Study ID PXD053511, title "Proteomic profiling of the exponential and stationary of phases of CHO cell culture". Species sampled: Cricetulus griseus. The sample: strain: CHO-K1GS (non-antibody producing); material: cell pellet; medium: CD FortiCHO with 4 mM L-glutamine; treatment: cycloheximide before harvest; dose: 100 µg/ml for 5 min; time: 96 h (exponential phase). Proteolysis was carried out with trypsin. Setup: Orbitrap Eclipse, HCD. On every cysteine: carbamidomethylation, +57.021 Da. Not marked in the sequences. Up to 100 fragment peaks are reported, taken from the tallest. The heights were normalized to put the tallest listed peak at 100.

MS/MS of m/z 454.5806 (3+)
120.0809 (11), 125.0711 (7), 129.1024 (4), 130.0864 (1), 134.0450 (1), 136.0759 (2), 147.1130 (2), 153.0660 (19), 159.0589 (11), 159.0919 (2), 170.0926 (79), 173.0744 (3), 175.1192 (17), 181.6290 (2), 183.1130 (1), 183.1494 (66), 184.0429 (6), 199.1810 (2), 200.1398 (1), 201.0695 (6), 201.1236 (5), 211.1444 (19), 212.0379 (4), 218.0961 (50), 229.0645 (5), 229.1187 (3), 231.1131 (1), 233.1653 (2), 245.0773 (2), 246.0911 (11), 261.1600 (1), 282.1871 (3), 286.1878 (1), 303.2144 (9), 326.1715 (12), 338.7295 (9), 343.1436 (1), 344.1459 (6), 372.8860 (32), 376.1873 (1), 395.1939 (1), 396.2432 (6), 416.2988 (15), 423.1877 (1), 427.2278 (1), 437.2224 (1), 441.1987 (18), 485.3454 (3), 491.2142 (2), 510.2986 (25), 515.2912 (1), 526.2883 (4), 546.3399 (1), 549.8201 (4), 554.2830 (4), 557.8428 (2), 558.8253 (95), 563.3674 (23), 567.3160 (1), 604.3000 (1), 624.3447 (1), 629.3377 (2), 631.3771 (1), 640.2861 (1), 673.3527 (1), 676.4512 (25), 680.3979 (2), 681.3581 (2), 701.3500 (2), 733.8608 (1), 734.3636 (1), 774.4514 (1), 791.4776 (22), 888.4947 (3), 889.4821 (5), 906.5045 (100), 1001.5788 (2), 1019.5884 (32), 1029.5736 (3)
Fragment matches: 120.0809 -> immonium F, 175.1192 -> y1, 183.1494 -> internal-PI-CO, 200.1398 -> y3-NH3++, 201.1236 -> internal-ID-CO, 211.1444 -> internal-PI, 218.0961 -> a2, 229.0645 -> b2-NH3, 229.1187 -> internal-ID, 233.1653 -> internal-LF-CO, 246.0911 -> b2, 261.1600 -> internal-LF, 282.1871 -> y4++, 286.1878 -> y2-NH3, 303.2144 -> y2, 326.1715 -> internal-PID, 338.7295 -> y5++, 343.1436 -> b3, 344.1459 -> internal-IDD, 372.8860 -> y9+++, 376.1873 -> internal-DLF, 396.2432 -> y6++, 416.2988 -> y3, 441.1987 -> internal-PIDD, 491.2142 -> internal-DDLF, 510.2986 -> y8++, 546.3399 -> y4-NH3, 549.8201 -> y9-H2O++, 554.2830 -> internal-PIDDL, 558.8253 -> y9++, 563.3674 -> y4, 624.3447 -> y10++, 676.4512 -> y5, 701.3500 -> internal-PIDDLF, 774.4514 -> y6-NH3, 791.4776 -> y6, 888.4947 -> y7-H2O, 889.4821 -> y7-NH3, 906.5045 -> y7, 1001.5788 -> y8-H2O, 1019.5884 -> y8
Suggested sequence: NMPIDDLFLKR
Match probability: 0.99
Next best: none
Molecular formula: C61H100N16O17S
Precursor error: +2.0 ppm
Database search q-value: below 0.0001
From protein: Leucine-rich PPR motif-containing protein, mitochondrial (Lrpprc, G3GV47)
Position in protein: 1346-1356
Protein's organism: Cricetulus griseus